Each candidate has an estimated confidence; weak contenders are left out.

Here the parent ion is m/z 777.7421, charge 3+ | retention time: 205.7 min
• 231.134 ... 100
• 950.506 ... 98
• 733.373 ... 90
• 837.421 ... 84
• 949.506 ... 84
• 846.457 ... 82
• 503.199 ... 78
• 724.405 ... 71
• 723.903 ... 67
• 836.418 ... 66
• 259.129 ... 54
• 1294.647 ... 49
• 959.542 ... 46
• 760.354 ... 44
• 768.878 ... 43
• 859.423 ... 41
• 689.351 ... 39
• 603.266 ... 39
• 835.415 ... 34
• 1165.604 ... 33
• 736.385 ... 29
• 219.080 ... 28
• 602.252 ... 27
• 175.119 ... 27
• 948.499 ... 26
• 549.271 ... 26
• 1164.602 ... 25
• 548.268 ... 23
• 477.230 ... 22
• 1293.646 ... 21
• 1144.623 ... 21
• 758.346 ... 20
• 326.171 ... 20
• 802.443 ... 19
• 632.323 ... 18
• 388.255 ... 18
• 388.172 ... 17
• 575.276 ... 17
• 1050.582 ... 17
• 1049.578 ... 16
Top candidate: AM(+15.99)LEDIAVLTNGQLITEDAGLK
Assignment confidence: 90%
Monoisotopic mass: 2330.2039 Da; Explained intensity: 23%; Neutral mass: 2330.204 Da; Residues the ladder does not order: A1-M2, L3-A7, L9-N11, G12-Q13, E17-D18, A19-K22
Peak identities: b2 (219.08) | y4 (388.26) | y6 (632.32) | y7 (733.37) | b7 (760.35) | y8 (846.46) | b8 (859.42) | y9 (959.54) | y11 (1144.62)

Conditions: The protease used was trypsin. Which instrument and fragmentation? Q Exactive and HCD.